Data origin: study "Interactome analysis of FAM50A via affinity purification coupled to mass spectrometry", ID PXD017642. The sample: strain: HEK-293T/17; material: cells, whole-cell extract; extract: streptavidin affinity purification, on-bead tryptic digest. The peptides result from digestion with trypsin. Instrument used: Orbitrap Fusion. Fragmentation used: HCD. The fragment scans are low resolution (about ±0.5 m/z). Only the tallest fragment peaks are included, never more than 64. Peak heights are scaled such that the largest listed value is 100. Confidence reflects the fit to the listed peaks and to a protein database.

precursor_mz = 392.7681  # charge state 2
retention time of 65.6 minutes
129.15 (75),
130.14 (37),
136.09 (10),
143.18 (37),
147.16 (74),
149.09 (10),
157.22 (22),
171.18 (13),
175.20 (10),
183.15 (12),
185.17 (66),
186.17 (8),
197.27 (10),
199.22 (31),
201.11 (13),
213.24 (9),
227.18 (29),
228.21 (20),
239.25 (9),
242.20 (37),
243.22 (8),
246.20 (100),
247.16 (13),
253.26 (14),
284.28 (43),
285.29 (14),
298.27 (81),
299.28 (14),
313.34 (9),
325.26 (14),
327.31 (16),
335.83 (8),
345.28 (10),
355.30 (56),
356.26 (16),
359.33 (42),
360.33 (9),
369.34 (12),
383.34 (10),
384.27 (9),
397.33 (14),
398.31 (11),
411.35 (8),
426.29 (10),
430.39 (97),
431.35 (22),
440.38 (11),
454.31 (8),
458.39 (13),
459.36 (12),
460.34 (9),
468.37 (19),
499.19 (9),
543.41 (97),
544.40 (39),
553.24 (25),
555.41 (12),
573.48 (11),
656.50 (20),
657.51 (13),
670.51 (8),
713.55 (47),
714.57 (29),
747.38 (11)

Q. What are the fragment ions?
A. b2 at 129.15, y1 at 147.16, b3 at 242.20, y2 at 246.20, b4 at 355.30, b4 M+1 at 356.26, y3 at 359.33, y3 M+1 at 360.33, b5 at 426.29, y4 at 430.39, y4 M+1 at 431.35, y5 at 543.41, y5 M+1 at 544.40, y6 at 656.50, y7 at 713.55

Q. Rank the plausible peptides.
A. AGLLAIVK, firm, 99%

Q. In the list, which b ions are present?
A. b2, b3, b4 and b5.

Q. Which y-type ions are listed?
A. y1, y2, y3, y4, y5, y6 and y7.

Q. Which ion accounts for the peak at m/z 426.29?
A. m/z 426.29 is due to b5, that is, the first 5 residues (AGLLA), charge 1+.

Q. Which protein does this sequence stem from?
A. Protein FAM222B (FAM222B, Q8WU58), residues 99 to 106.